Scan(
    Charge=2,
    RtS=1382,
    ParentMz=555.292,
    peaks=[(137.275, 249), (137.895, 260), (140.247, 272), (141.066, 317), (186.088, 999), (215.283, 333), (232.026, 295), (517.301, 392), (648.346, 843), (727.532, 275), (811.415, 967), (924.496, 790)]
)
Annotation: y4 (517.301) | y5 +M (648.346) | y6 +Y (811.415) | y7 +L (924.496) | b2 +GQ (186.088)
Proposed sequence: GQLYMLQTR
Conf.: almost certain
Mods: none
Matched intensity: 67%
Bond coverage: 4 of 8
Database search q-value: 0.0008
Protein match: Pyruvate, phosphate dikinase (CPZ25_001755, A0A4V1GLK3)
Protein's organism: Eubacterium maltosivorans
Precursor neutral mass: 1108.569 Da
Order taken from the database: G1-Q2, L6-R9

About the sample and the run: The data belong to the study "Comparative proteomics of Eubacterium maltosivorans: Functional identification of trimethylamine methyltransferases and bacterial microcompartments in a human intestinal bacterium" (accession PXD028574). Source organism: Eubacterium maltosivorans. Sample conditions: material: cells; medium: basal medium with 2.5 g/L peptone and 2.5 g/L yeast extract; treatment: choline; dose: 20 mM; time: late exponential phase. Protease: trypsin. Measured on Orbitrap Exploris 480 (HCD).